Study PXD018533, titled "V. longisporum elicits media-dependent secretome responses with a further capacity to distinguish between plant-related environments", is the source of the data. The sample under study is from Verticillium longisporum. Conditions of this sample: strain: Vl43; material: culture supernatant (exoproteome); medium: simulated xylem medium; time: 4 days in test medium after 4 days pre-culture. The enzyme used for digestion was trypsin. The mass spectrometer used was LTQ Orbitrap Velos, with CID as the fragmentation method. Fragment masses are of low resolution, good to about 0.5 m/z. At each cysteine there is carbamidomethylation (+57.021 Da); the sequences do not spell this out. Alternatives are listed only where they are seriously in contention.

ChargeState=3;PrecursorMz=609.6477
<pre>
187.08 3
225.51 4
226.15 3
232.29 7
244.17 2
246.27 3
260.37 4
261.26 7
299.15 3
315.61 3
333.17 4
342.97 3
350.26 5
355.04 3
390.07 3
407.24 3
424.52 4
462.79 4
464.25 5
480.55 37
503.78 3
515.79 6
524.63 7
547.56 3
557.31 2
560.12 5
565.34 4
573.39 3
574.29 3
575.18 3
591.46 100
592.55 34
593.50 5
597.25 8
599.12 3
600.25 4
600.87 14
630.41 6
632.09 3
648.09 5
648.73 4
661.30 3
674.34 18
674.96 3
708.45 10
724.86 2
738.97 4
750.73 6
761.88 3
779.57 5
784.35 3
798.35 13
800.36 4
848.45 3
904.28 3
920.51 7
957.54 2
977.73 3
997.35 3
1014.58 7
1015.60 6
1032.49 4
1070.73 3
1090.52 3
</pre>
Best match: GIKDETYLQAVEFTGR, probability 0.99
Mods: none
Chemical formula: C81H127N21O27
Theoretical neutral mass: 1825.9210 Da
Precursor error: +0.1 ppm
Bonds covered: 5 of 15
Measured neutral mass: 1825.921 Da
Stretches of unproven order: G1-L8, V11-E12, F13-T14, G15-R16
Fragment ions: 232.29 y2; 480.55 y4; 600.87 b11-18^2+; 674.34 b12^2+; 708.45 y6; 779.57 y7; 798.35 b14^2+; 920.51 b8